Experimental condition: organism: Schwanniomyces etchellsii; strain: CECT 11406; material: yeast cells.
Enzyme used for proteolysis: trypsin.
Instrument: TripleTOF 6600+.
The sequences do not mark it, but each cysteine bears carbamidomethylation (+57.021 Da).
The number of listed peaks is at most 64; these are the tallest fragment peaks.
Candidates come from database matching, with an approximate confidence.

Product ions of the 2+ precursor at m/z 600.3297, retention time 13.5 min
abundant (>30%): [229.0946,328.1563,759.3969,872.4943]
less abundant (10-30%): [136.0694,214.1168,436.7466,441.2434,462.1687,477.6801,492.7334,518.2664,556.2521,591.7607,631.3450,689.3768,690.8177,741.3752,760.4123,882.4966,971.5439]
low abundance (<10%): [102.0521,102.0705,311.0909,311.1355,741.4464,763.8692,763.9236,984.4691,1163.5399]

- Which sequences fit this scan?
  1) NNVLQLQSQR, 99%

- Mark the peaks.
  int. NV (214.12), b2 (229.09), b3-NH3 (311.14), b3 (328.16), y7(2+) (436.75), b4 (441.24), y4 (518.27), y5 (631.35), y6 (759.40), y7 (872.49), y8 (971.54)

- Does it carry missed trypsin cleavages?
  No site was missed.

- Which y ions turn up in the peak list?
  y4, y5, y6, y7 and y8.